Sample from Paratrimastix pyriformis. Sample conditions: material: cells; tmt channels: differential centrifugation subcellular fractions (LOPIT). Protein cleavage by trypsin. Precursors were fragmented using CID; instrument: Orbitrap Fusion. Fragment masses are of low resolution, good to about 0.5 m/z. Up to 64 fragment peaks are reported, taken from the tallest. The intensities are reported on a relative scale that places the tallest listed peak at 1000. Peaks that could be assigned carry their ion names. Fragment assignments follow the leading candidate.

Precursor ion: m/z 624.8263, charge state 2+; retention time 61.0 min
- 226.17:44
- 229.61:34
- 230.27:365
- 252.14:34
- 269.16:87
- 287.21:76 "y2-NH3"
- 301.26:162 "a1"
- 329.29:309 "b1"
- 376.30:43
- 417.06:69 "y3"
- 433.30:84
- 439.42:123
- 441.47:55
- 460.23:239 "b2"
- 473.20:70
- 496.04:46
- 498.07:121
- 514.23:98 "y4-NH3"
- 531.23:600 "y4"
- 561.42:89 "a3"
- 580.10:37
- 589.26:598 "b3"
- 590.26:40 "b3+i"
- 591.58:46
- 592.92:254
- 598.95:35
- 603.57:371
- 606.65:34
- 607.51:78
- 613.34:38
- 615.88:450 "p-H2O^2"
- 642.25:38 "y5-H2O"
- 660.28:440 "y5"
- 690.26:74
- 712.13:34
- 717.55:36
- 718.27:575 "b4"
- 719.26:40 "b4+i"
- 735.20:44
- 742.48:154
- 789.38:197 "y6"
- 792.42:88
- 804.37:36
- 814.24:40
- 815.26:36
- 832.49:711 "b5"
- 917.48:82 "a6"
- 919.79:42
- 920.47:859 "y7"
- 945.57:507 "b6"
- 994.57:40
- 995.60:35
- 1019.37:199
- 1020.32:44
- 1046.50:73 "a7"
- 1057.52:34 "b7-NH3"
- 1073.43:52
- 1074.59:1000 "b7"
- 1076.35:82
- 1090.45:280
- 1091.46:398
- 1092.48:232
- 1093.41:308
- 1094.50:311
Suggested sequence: [TMT6plex]-VMEENIER
Certainty: very strong, 99%
Mods: a TMT 6/10/11-plex tag on the N-terminus
Theoretical neutral mass: 1247.6383 Da
Mass error: -0.2 ppm
Intensity explained: 61%
Cleavages seen: 7 of 7
Source protein: Synaptobrevin YKT6 (PAPYR_2603, A0ABQ8UPQ5)
Location: 156-163
Protein's organism: Paratrimastix pyriformis
Order not fixed by the main ion series: none